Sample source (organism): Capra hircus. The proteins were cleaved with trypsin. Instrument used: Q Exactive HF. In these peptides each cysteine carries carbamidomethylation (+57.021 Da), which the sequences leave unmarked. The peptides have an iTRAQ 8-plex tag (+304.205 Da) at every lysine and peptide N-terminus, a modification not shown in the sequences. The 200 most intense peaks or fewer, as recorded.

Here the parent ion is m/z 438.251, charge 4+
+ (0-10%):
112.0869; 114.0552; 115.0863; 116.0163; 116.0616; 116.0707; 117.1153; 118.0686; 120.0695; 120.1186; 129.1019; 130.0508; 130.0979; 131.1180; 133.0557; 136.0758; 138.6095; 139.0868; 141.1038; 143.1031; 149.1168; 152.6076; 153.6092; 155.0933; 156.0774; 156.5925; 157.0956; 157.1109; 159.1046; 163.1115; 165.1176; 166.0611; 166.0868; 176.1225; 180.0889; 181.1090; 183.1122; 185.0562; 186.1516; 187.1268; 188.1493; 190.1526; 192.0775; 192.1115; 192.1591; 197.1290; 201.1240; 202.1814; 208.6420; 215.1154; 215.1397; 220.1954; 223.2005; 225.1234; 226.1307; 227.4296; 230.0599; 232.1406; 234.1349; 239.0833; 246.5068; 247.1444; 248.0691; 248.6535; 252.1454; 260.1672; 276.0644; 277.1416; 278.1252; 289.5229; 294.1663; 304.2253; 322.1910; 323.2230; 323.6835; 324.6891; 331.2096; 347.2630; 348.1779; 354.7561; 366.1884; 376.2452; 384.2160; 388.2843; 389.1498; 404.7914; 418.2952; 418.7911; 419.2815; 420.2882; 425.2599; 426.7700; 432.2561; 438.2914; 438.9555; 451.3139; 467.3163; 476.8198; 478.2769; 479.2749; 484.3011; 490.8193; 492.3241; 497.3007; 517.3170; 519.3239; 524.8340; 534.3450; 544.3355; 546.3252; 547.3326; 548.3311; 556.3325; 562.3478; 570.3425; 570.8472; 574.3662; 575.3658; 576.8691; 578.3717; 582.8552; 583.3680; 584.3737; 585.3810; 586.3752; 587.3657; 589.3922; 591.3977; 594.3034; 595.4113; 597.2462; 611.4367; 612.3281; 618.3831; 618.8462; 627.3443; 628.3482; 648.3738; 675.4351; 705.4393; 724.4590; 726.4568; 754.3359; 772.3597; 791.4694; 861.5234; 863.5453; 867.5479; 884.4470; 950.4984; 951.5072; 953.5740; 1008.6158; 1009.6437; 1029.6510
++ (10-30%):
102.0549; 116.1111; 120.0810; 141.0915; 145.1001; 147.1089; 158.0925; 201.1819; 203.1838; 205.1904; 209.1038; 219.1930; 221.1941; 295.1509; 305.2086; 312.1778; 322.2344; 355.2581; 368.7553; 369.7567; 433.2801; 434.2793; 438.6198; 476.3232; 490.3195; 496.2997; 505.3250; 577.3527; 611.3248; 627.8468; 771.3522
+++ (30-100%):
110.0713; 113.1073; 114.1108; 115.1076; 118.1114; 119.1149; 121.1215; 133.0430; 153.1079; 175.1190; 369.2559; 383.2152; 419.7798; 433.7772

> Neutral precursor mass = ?
It comes to 1748.975 Da, via (m/z − 1.00728) × 4.

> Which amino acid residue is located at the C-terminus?
R (arginine).

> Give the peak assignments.
175.1190 y1 +R, 312.1778 y2 +H, 156.5925 y2^2+, 383.2152 y3 +A, 192.1115 y3^2+, 496.2997 y4 +I, 248.6535 y4^2+, 611.3248 y5 +D, 771.3522 y6 +C, 884.4470 y7 +L, 369.2559 b1^2+ +K, 433.7772 b2^2+ +E, 490.3195 b3^2+ +L, 570.3425 b4^2+ +C, 627.8468 b5^2+ +D, 158.0925 y1-17, 294.1663 y2-18, 295.1509 y2-17, 366.1884 y3-17, 594.3034 y5-17, 754.3359 y6-17, 425.2599 b2-17^2+, 618.8462 b5-18^2+, 181.1090 int(AH-28), 209.1038 int(AH), 248.0691 int(CD-28), 276.0644 int(CD), 389.1498 int(LCD), 102.0549 imm(E), 110.0713 imm(H), 112.0869 imm(R-17), 133.0430 imm(C(cam)), 113.1073 tag reporter, 114.1108 tag reporter, 115.1076 tag reporter, 116.1111 tag reporter, 117.1153 tag reporter, 118.1114 tag reporter, 119.1149 tag reporter, 120.1186 tag reporter, 121.1215 tag reporter, 176.1225 y1 M+1, 369.7567 b1^2+ M+1, 384.2160 y3 M+1, 434.2793 b2^2+ M+1, 490.8193 b3^2+ M+1, 497.3007 y4 M+1, 570.8472 b4^2+ M+1, 612.3281 y5 M+1, 628.3482 b5^2+ M+1, 772.3597 y6 M+1

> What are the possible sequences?
1. KELCDIAHR, probability 99%

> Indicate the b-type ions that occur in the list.
b1, b2, b3, b4 and b5.

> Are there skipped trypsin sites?
Yes: after K1 (1 in all).